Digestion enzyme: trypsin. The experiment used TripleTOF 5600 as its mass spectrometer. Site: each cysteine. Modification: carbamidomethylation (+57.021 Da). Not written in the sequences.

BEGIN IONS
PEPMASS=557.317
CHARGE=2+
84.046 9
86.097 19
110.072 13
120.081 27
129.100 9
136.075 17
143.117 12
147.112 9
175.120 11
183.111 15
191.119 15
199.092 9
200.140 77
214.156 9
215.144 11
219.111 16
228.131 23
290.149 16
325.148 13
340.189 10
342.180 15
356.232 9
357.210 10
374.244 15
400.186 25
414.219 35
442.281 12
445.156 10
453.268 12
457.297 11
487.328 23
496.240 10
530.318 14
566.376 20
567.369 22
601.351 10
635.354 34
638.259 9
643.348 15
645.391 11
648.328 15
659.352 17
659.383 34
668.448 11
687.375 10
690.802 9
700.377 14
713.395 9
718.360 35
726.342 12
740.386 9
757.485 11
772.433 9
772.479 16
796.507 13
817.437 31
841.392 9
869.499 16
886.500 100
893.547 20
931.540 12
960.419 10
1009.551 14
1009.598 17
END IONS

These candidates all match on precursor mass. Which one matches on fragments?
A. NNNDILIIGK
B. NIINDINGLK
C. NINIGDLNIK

C

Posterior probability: 99%
Peak labels: y1 at 147.112, y3 at 374.244, y4 at 487.328, y6 at 659.383, y8 at 886.500, b2 at 228.131, b3 at 342.180, b7 at 740.386, y3-18 at 356.232, y3-17 at 357.210, b3-17 at 325.148, a2 at 200.140, int. NIGD at 400.186, Imm-L/I at 86.097